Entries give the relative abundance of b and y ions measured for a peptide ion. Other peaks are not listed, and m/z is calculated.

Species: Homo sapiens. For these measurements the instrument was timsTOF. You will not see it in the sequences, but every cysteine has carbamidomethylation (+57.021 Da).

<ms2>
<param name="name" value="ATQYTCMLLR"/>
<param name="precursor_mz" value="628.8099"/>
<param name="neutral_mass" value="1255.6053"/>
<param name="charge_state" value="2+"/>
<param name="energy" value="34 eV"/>
<mz_array>793.406 956.469 288.203 532.328 1084.528 692.358</mz_array>
<intensity_array>100 66 51 51 46 40</intensity_array>
<assignment>"y6" "y7" "y2" "y4" "y8" "y5"</assignment>
</ms2>

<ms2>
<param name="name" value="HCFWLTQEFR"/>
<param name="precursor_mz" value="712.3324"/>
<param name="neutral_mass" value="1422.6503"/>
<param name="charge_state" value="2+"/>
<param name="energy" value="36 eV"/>
<mz_array>793.420 322.187 445.165 631.245 744.329 680.336 298.097 1286.599 979.500 1126.568</mz_array>
<intensity_array>100 76 69 66 50 50 48 42 36 29</intensity_array>
<assignment>"y6" "y2" "b3" "b4" "b5" "y5" "b2" "y9" "y7" "y8"</assignment>
</ms2>

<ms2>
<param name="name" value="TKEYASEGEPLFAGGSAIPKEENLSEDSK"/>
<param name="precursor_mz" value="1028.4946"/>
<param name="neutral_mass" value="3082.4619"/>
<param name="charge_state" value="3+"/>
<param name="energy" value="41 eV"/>
<mz_array>680.325 1050.459 522.256 830.905 1138.058 359.193 593.293 848.397 1275.606 904.939</mz_array>
<intensity_array>100 85 76 73 60 59 53 49 43 40</intensity_array>
<assignment>"b6" "y9" "b4" "y16 2+" "y22 2+" "b3" "b5" "b17 2+" "y11" "b18 2+"</assignment>
</ms2>

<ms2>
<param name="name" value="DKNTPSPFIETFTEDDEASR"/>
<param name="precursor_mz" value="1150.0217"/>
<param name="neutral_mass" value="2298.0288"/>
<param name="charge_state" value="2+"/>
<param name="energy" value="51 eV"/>
<mz_array>459.220 922.375 692.285 821.327 643.305 244.129 358.172</mz_array>
<intensity_array>100 86 70 66 61 58 36</intensity_array>
<assignment>"b4" "y8" "y6" "y7" "b6" "b2" "b3"</assignment>
</ms2>

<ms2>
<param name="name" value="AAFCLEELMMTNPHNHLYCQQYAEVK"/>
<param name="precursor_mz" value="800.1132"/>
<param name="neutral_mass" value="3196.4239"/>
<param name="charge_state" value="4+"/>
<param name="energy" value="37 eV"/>
<mz_array>893.920 1253.569 1001.465 563.265 1132.506 450.181 865.441 821.350 1066.986 1086.987 609.324 1188.535 1025.472 1189.048 737.383 934.434 692.307</mz_array>
<intensity_array>100 81 68 57 55 52 48 47 43 43 39 38 32 28 26 17 9</intensity_array>
<assignment>"y14 2+" "y20 2+" "y16 2+" "b5" "y18 2+" "b4" "y7" "b7" "y17 2+" "b18 2+" "y5" "y9" "y8" "y19 2+" "y6" "b8" "b6"</assignment>
</ms2>

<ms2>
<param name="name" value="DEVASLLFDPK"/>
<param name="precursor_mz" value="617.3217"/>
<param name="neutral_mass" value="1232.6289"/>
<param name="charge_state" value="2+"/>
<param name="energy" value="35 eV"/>
<mz_array>245.077 890.498 819.461 415.182 344.145 732.429 506.261 619.345 615.298 244.166 989.567 359.193</mz_array>
<intensity_array>100 92 85 66 46 46 39 30 28 26 24 4</intensity_array>
<assignment>"b2" "y8" "y7" "b4" "b3" "y6" "y4" "y5" "b6" "y2" "y9" "y3"</assignment>
</ms2>

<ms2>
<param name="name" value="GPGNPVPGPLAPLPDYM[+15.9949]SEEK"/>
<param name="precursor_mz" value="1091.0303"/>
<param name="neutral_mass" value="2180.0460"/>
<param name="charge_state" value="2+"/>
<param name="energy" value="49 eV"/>
<mz_array>522.267 619.320 639.265 886.478 326.146 1127.493 802.329 676.341 1659.793 957.515 492.230 1014.408</mz_array>
<intensity_array>100 56 55 50 47 46 37 34 33 32 23 17</intensity_array>
<assignment>"b6" "b7" "y5" "b10" "b4" "y9" "y6" "b8" "y15" "b11" "y4" "y8"</assignment>
</ms2>

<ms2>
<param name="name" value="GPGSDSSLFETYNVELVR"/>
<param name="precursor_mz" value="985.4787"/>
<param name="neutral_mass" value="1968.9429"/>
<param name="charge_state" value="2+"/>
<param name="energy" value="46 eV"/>
<mz_array>615.382 588.226 892.489 701.310 516.314 1269.647 729.425 993.536 1122.579 1241.532 1469.763 1556.796 414.162 1696.770</mz_array>
<intensity_array>100 72 67 63 52 50 49 33 29 24 21 21 19 19</intensity_array>
<assignment>"y5" "b7" "y7" "b8" "y4" "y10" "y6" "y8" "y9" "b12" "y12" "y13" "b5" "b16"</assignment>
</ms2>